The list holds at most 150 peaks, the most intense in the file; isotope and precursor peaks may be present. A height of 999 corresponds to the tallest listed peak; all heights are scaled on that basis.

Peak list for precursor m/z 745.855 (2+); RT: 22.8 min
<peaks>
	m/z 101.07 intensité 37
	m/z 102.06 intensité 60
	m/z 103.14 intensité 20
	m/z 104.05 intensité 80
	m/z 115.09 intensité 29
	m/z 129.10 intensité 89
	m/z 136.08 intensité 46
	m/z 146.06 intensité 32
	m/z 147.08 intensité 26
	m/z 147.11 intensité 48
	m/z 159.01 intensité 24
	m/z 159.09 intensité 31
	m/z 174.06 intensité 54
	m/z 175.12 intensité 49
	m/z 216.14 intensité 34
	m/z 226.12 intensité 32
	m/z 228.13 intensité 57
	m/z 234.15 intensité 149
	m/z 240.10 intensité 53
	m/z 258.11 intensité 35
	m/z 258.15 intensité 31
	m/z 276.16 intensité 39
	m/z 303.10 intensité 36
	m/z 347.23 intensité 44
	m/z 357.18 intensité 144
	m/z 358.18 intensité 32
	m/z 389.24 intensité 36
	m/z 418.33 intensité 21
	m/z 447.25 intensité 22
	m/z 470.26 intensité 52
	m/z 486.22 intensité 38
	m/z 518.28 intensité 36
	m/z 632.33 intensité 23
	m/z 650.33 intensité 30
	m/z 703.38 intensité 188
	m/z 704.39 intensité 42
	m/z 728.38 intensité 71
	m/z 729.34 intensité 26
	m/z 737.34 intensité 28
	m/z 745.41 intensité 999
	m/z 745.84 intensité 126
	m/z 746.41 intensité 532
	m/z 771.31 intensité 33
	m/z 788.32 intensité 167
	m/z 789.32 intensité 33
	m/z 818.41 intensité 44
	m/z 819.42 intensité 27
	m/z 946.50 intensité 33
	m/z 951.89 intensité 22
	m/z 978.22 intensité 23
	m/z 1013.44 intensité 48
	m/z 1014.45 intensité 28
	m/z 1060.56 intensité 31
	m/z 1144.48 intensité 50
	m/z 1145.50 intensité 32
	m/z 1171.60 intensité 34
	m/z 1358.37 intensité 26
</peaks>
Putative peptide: (ac)-MEQNKDPQMISK
P(correct): 99%
PTMs: acetylation on the N-terminus
Formula: C61H103N17O22S2
Monoisotopic mass: 1489.6905 Da
Matched intensity: 39%
Cleavages seen: 10 of 11
Protein: COX assembly mitochondrial protein (CMC1, P36064)
Taxon: Saccharomyces cerevisiae
Observed mass: 1489.695 Da
Stretches of unproven order: P7-Q8
Peak annotations:
147.11,y1
234.15,y2
347.23,y3
703.38,y6
818.41,y7
946.50,y8
1060.56,y9
174.06,b1
303.10,b2
788.32,b6
1013.44,b8
1144.48,b9
129.10,y1-18
216.14,y2-18
1171.60,y10-17
650.33,y11-18(2+)
771.31,b6-17
146.06,a1
737.34,precursor-17(2+)
226.12,internal PQ
240.10,internal EQ-18
258.11,internal EQ
101.07,imm. Q
102.06,imm. E
104.05,imm. M
704.39,y6 isotope
789.32,b6 isotope
819.42,y7 isotope
1014.45,b8 isotope
1145.50,b9 isotope

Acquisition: Organism of origin: Saccharomyces cerevisiae. Percoll-gradient purified mitochondria from YPGlyA-grown cells, guanidine lysis, acetone precipitation, tryptic digestion; Evosep One with Orbitrap Exploris 480, DDA positive mode; searches include phosphoadenosine (HKSTY) and phosphorylation variable modifications. Recorded for this sample: material: mitochondria; genotype: fmp40 deletion; method: Orbitrap Exploris 480, DDA positive mode. Digestion enzyme: trypsin. The experiment used HCD for fragmentation.